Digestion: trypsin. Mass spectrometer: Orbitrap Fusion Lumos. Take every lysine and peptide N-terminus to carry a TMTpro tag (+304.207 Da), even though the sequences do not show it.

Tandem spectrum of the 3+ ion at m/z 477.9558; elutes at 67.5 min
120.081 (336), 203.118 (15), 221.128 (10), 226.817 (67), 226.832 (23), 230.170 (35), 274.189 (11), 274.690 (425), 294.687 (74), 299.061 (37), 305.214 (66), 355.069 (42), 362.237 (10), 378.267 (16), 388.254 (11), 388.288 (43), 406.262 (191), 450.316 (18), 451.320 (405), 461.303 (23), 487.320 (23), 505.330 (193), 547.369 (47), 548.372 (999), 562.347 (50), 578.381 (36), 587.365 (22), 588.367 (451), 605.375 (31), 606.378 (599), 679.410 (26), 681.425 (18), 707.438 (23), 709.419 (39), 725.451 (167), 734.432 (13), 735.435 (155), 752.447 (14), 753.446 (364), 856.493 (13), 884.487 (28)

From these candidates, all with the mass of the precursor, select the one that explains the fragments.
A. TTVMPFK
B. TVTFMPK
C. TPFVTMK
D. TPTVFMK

B, that is, TVTFMPK. Matched b and y ions: 3 for A, 9 for B, 2 for C and 2 for D.

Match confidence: very high, 99%
Fragment ions: 451.320 (y1); 548.372 (y2); 274.690 (y2 2+); 679.410 (y3); 406.262 (b1); 505.330 (b2); 606.378 (b3); 753.446 (b4); 884.487 (b5); 487.320 (b2-H2O); 588.367 (b3-H2O); 735.435 (b4-H2O); 378.267 (a1); 578.381 (a3); 725.451 (a4); 856.493 (a5); 120.081 (immonium F); 305.214 (intact tag)